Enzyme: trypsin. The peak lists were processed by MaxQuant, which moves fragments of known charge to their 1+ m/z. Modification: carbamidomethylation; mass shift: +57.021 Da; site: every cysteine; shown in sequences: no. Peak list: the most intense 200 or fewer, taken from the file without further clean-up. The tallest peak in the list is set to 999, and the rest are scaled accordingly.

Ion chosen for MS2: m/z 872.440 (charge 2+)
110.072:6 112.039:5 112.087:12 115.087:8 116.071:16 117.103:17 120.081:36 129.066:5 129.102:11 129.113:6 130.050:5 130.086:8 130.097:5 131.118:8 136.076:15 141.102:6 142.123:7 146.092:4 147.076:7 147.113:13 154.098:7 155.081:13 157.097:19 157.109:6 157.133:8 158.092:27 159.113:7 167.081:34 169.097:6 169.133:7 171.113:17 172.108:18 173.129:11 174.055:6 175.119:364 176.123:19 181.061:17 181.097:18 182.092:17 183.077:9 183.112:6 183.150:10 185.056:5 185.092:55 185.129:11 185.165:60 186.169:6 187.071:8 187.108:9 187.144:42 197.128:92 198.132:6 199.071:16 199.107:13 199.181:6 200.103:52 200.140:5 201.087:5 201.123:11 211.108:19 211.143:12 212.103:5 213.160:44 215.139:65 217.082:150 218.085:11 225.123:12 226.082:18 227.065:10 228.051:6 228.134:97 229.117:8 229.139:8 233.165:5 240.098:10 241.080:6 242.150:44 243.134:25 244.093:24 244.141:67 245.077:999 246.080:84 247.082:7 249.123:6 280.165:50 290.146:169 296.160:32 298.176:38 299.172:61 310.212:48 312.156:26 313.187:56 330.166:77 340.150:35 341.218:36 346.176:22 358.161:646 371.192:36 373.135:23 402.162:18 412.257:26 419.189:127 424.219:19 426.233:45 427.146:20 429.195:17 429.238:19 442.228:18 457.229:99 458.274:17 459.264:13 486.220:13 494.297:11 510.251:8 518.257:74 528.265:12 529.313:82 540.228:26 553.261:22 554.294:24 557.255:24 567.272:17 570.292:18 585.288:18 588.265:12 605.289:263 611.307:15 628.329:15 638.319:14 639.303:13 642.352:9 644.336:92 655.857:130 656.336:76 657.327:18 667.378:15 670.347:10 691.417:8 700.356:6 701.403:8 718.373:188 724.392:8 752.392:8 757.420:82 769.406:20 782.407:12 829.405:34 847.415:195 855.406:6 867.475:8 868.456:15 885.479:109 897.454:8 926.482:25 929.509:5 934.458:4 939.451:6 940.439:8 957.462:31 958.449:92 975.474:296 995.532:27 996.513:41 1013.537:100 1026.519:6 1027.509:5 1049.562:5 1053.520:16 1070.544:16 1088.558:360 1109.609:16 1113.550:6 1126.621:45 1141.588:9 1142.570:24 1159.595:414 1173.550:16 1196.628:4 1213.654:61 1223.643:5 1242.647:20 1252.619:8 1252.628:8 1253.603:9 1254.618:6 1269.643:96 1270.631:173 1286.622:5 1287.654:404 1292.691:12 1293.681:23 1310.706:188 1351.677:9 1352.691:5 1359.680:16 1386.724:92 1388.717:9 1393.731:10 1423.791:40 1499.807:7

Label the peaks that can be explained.
* 112.087 = immonium R-NH3
* 129.113 = immonium R
* 157.109 = y1-H2O+
* 157.133 = int(AL-CO)
* 158.092 = y1-NH3+
* 159.113 = int(SV-CO)
* 169.097 = int(SV-H2O)
* 172.108 = int(QA-CO)
* 173.129 = int(IS-CO)
* 175.119 = y1+
* 176.123 = y1+ 13C
* 183.112 = int(IS-H2O)
* 185.129 = int(AL)
* 185.165 = int(LV-CO)
* 186.169 = int(LV-CO) 13C
* 187.108 = int(SV)
* 200.103 = int(QA)
* 200.140 = int(VQ-CO)
* 201.123 = int(IS)
* 211.108 = int(VE-H2O)
* 213.160 = int(LV)
* 215.139 = int(EL-CO)
* 217.082 = a2+
* 218.085 = a2+ 13C
* 225.123 = int(EL-H2O)
* 227.065 = b2-H2O+
* 228.134 = int(VQ)
* 229.117 = int(VE)
* 229.139 = int(VQ) 13C
* 242.150 = int(LQ)
* 243.134 = int(EL)
* 245.077 = b2+
* 246.080 = b2+ 13C
* 247.082 = b2+ 13C2
* 290.146 = y2+
* 299.172 = int(VQA)
* 313.187 = int(QAL)
* 330.166 = a3+
* 340.150 = b3-H2O+
* 341.218 = int(LVQ)
* 358.161 = b3+
* 371.192 = int(LQE)
* 402.162 = y3-NH3+
* 412.257 = int(LVQA)
* 419.189 = y3+
* 442.228 = int(ALQE)
* 457.229 = b4+
* 518.257 = y4+
* 567.272 = b5-H2O+
* 585.288 = b5+
* 588.265 = y5-NH3+
* 605.289 = y5+
* 638.319 = b6-H2O+
* 639.303 = b6-NH3+
* 644.336 = y11++
* 700.356 = y6-H2O+
* 718.373 = y6+
* 769.406 = b7+
* 829.405 = y7-H2O+
* 847.415 = y7+
* 957.462 = y8-H2O+
* 958.449 = y8-NH3+
* 975.474 = y8+
* 1026.519 = b9+
* 1070.544 = y9-H2O+
* 1088.558 = y9+
* 1141.588 = y10-H2O+
* 1142.570 = y10-NH3+
* 1159.595 = y10+
* 1269.643 = y11-H2O+
* 1270.631 = y11-NH3+
* 1287.654 = y11+
* 1386.724 = y12+
* 1499.807 = y13+

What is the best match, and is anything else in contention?
DELVQALQEISVEDR
Probability correct: 0.99

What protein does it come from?
Structural maintenance of chromosomes protein (LOC118276240, A0A9R0DEU8, Spodoptera frugiperda), residues 841 to 855 (other genes whose proteins hold it: 2).

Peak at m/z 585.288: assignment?
The peak at m/z 585.288 is assigned to b5+, which represents the first 5 residues (DELVQ), charge 1+.

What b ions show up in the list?
b2, b3, b4, b5, b7 and b9.